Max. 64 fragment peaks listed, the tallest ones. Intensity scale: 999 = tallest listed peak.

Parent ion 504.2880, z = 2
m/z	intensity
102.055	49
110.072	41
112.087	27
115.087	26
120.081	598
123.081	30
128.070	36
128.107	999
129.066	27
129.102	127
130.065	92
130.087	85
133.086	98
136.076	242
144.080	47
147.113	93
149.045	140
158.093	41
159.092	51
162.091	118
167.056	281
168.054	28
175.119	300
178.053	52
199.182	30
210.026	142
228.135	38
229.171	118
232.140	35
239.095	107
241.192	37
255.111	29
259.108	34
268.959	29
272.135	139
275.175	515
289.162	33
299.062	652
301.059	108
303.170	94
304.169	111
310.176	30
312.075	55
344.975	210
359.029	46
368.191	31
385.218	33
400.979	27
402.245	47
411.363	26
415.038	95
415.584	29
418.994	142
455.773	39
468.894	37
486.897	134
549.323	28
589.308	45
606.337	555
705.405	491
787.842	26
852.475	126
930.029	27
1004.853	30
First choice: (ac)-LFVGFLNR
Conf.: high, 99%
Molecular formula: C49H74N12O11; Calculated monoisotopic mass: 1006.5600 Da; Error: +1.4 ppm; Source protein: Sphingomyelin phosphodiesterase 4 (SMPD4, Q9NXE4); Location: 483-490; Order not shown by the fragments: G4-F5
Peak annotations: 112.087 R-NH3 immonium, 120.081 F immonium, 128.107 a1, 158.093 y1-NH3, 175.119 y1, 228.135 int. LN, 272.135 y2-NH3, 275.175 a2, 289.162 y2, 303.170 b2, 385.218 y3-NH3, 402.245 b3, 589.308 y5-NH3, 606.337 b5, 705.405 y6, 852.475 y7

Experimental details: Derived from Homo sapiens. The sample: material: ejaculated spermatozoa. Proteolysis was carried out with trypsin. The technique used to fragment the peptides was HCD.